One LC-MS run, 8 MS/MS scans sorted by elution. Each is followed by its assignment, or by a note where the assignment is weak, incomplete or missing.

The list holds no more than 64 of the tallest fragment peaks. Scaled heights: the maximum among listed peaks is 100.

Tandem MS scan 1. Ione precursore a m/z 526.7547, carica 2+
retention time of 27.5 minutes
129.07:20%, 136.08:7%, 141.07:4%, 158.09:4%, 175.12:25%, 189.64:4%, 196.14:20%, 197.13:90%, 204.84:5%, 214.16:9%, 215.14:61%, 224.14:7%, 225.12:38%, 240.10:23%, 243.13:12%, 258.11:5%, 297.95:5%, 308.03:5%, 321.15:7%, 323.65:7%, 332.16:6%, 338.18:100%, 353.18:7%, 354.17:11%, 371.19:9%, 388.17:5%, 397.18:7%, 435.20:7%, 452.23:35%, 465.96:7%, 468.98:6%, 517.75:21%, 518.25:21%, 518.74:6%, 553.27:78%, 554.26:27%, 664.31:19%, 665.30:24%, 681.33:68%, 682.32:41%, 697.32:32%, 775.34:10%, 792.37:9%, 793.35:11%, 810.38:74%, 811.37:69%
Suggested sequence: QLEQ(deam)TNYR (prob. 45%); else Q(deam)LEQTNYR (prob. 35%); else QLEQTN(deam)YR (prob. 15%)
Fragment matches for the leading candidate: immonium Y (136.08) | y1-17 (158.09) | y1 (175.12) | a2 (214.16) | internal-LE-28 (215.14) | b2-18 (224.14) | b2-17 (225.12) | internal-LE (243.13) | y2-17 (321.15) | y2 (338.18) | b3-18 (353.18) | b3-17 (354.17) | b3 (371.19) | y3-17 (435.20) | y3 (452.23) | prec-18^2+ (517.75) | prec-18^2+ isotope (518.25) | y4 (553.27) | y5-18 (664.31) | b6-18 (697.32) | y6-18 (793.35)

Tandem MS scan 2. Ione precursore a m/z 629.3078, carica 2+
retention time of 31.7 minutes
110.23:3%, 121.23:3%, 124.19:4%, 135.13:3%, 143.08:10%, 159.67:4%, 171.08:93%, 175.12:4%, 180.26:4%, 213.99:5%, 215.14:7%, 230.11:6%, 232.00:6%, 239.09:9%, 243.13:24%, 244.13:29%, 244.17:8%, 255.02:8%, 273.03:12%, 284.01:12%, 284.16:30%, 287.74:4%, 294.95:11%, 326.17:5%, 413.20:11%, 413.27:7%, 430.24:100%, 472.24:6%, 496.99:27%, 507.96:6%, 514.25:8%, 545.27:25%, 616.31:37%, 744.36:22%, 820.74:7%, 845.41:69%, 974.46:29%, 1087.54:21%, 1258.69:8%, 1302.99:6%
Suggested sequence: (ac)-QLETQADPTGR (prob. 99%)
Fragment matches: a1 (143.08) | b1 (171.08) | y1 (175.12) | internal-LE-28 (215.14) | internal-TQ (230.11) | internal-LE (243.13) | b2 (284.16) | b3 (413.20) | y4 (430.24) | internal-LETQ (472.24) | b4 (514.25) | y5 (545.27) | y6 (616.31) | y7 (744.36) | y8 (845.41) | y9 (974.46) | y10 (1087.54)

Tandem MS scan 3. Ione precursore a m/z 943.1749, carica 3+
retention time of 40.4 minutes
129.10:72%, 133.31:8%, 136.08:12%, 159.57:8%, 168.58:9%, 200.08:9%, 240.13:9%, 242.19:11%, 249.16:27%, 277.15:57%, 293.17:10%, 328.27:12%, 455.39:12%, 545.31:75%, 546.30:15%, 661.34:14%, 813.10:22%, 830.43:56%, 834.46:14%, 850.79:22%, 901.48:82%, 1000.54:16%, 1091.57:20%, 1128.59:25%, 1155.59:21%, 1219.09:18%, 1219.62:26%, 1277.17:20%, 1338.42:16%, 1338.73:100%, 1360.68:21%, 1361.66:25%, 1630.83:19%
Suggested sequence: YILKQQQEEAEKPLQVAAVDSSVPR isolated at M+1 (prob. 60%); else YILKQQ(deam)QEEAEKPLQVAAVDSSVPR (prob. 15%); else YILKQQQ(deam)EEAEKPLQVAAVDSSVPR (prob. 10%)
Fragment matches for the leading candidate: immonium Y (136.08) | internal-LK (242.19) | a2 (249.16) | b2 (277.15) | y5 (545.31) | y22^3+ (813.10) | y8 (830.43) | y23^3+ (850.79) | y9 (901.48) | y10 (1000.54) | y11 (1128.59) | b22-18^2+ (1219.62) | y13 (1338.73) | b11 (1360.68)

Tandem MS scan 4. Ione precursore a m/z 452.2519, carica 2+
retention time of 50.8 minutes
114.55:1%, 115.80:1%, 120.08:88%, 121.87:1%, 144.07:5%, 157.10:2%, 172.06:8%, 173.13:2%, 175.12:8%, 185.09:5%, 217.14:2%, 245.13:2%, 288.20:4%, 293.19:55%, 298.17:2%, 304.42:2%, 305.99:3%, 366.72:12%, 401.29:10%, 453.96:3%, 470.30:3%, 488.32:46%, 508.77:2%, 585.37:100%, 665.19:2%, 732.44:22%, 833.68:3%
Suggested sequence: (ac)-EFPSILR (prob. 99%)
Fragment matches: immonium F (120.08) | a1 (144.07) | internal-PS-28 (157.10) | b1 (172.06) | y1 (175.12) | internal-PS (185.09) | internal-FP-28 (217.14) | internal-FP (245.13) | y2 (288.20) | y5^2+ (293.19) | internal-PSI (298.17) | y6^2+ (366.72) | y3 (401.29) | y4-18 (470.30) | y4 (488.32) | y5 (585.37) | y6 (732.44)

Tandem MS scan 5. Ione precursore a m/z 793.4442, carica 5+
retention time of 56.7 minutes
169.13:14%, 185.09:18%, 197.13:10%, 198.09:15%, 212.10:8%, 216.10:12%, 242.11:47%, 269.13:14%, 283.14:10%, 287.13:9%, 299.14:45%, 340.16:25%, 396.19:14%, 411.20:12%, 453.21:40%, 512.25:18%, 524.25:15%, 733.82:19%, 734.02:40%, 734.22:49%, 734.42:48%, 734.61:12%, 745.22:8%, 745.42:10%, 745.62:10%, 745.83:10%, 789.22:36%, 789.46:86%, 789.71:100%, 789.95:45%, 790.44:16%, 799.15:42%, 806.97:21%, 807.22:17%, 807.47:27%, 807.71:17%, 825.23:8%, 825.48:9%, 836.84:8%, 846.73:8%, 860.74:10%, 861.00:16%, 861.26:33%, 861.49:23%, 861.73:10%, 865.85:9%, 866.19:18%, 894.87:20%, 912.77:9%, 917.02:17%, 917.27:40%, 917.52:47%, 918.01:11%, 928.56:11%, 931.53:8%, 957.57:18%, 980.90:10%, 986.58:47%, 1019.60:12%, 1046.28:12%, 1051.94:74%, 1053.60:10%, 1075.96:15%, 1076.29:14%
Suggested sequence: (ac)-AAGGPGAGSAAPVSSTSSLPLAALNMRVRRRLSLFLNVR (prob. 90%)
Fragment matches: b2 (185.09) | internal-AGS-18 (198.09) | internal-GGP (212.10) | internal-AGS (216.10) | b3 (242.11) | internal-GGPG (269.13) | internal-AGGP (283.14) | internal-AGSA (287.13) | b4 (299.14) | b5 (396.19) | b6 (453.21) | b7 (524.25) | y36^5+ (745.22) | y36^5+ isotope (745.42) | y36^5+ 2nd isotope (745.62) | y36^5+ 3rd isotope (745.83) | y20^3+ (799.15) | y21^3+ (836.84) | y22^3+ (865.85) | y22^3+ isotope (866.19) | y23^3+ (894.87) | y24^3+ (928.56) | y25^3+ (957.57) | y26^3+ (986.58) | y27^3+ (1019.60) | y28^3+ (1051.94)

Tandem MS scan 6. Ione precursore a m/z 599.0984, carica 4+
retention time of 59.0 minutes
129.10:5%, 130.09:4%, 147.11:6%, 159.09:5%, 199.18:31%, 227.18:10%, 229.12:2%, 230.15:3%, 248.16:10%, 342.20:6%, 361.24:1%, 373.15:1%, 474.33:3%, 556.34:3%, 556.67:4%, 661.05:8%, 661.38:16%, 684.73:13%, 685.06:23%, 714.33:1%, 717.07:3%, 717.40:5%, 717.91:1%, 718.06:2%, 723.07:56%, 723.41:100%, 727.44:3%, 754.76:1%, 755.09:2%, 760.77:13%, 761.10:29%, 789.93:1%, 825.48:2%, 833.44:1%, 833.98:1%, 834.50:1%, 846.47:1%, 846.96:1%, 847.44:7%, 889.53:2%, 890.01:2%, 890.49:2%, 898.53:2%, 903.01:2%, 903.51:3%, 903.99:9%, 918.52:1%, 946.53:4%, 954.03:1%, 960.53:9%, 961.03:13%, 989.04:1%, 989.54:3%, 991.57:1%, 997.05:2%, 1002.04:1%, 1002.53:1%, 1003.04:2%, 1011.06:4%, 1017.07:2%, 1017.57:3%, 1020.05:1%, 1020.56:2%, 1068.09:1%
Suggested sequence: LLDAWQGRPGASVGRLLELLTK (prob. 90%)
Fragment matches: y1-18 (129.10) | y1-17 (130.09) | y1 (147.11) | immonium W (159.09) | a2 (199.18) | b2 (227.18) | internal-LD (229.12) | y2-18 (230.15) | y2 (248.16) | b3 (342.20) | y3 (361.24) | internal-DAW (373.15) | y4 (474.33) | y16^3+ (556.34) | y16^3+ isotope (556.67) | y18^3+ (661.05) | y18^3+ isotope (661.38) | y19^3+ (684.73) | y19^3+ isotope (685.06) | y20^3+ (723.07) | y20^3+ isotope (723.41) | y14^2+ (727.44) | y21^3+ (760.77) | y21^3+ isotope (761.10) | y16-17^2+ (825.48) | y17-17^2+ (889.53) | b18^2+ (960.53) | b18^2+ isotope (961.03) | b19^2+ (1017.07) | b19^2+ isotope (1017.57)

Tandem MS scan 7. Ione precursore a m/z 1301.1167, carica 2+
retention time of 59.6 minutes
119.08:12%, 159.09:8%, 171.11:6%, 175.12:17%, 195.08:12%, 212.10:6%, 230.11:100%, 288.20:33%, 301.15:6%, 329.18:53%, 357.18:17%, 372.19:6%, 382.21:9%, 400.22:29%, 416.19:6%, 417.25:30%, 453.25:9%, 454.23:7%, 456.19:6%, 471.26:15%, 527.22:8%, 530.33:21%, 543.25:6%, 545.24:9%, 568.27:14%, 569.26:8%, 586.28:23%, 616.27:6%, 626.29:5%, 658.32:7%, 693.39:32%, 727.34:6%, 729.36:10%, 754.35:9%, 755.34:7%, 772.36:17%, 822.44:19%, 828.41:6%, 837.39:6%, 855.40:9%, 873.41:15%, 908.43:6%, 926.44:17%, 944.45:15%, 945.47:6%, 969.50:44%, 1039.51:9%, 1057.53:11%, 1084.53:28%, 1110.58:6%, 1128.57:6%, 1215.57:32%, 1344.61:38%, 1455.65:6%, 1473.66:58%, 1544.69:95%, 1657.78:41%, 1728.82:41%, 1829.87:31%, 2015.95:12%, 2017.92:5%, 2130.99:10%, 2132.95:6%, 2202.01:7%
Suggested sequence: TQVAADWTALAEEMDFEYLEIR (prob. 99%)
Fragment matches: immonium W (159.09) | internal-VA (171.11) | y1 (175.12) | b2-18 (212.10) | b2 (230.11) | y2 (288.20) | b3 (329.18) | internal-VAAD (357.18) | b4-18 (382.21) | b4 (400.22) | y3 (417.25) | b5-18 (453.25) | b5-17 (454.23) | b5 (471.26) | y4 (530.33) | b6-18 (568.27) | b6 (586.28) | y5 (693.39) | b7-18 (754.35) | b7-17 (755.34) | b7 (772.36) | y6 (822.44) | b8-18 (855.40) | b8 (873.41) | b9-18 (926.44) | b9 (944.45) | y7 (969.50) | b10 (1057.53) | y8 (1084.53) | b11 (1128.57) | y9 (1215.57) | y10 (1344.61) | y11-18 (1455.65) | y11 (1473.66) | y12 (1544.69) | y13 (1657.78) | y14 (1728.82) | y15 (1829.87) | y16 (2015.95) | y17 (2130.99) | y18 (2202.01)

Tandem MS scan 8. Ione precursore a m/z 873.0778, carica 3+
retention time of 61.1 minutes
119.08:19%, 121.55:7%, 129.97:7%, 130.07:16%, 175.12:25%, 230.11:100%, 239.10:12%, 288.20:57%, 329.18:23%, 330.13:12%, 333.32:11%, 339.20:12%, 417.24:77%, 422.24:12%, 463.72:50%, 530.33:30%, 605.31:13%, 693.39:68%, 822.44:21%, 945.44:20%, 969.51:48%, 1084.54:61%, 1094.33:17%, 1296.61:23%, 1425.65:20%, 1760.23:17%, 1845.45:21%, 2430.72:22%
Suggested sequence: TQVAADWTALAEEM(ox)DFEYLEIR (prob. 90%)
Fragment matches: y1 (175.12) | b2 (230.11) | y2 (288.20) | b3 (329.18) | internal-AEE (330.13) | y3 (417.24) | y4 (530.33) | y5 (693.39) | y6 (822.44) | y7 (969.51) | y8 (1084.54) | y10-64 (1296.61) | y11-64 (1425.65)

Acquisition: Species: Homo sapiens. Protease used: trypsin. Fragmentation by HCD.